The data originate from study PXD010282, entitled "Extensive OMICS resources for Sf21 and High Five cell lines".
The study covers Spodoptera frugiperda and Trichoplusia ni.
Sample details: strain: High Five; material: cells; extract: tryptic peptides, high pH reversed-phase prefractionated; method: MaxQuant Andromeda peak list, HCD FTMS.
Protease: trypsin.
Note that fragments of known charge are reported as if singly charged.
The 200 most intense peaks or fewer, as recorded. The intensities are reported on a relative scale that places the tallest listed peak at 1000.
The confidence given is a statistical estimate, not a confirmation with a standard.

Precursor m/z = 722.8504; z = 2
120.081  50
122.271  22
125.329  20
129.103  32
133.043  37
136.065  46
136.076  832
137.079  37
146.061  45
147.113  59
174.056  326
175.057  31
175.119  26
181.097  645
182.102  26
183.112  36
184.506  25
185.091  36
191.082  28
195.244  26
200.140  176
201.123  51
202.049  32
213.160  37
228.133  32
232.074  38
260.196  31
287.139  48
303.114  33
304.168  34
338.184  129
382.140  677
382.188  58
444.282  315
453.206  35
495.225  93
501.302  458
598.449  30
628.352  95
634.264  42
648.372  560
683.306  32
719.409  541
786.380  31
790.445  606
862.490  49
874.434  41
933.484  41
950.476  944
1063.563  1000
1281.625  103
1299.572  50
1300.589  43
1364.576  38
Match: YW(diox)LC(cam)AAFGPSIK, fairly high, 90%
Theoretical neutral mass: 1443.6857 Da; Mass error: +0.4 ppm; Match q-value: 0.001; Protein match: Small ribosomal subunit protein RACK1 (LOC118272196, A0A2H1WAA4); Location: 246-257; Species: Spodoptera frugiperda; Order not fixed by the main ion series: P9-S10
Ion assignments: y10 1063.563 | y9 950.476 | imm(Y) 136.076 | b2 382.140 | y8 790.445 | y6 648.372 | y7 719.409 | y5 501.302 | y4 444.282 | y11 1281.625 | b3 495.225 | y1 147.113 | int SI 201.123 | imm(F) 120.081 | int C(cam)A 232.074 | imm(Y) isotope 137.079 | imm(C(cam)) 133.043 | int SI-H2O 183.112 | int PS 185.091 | int C(cam)AA 303.114 | y1-H2O 129.103 | y2 260.196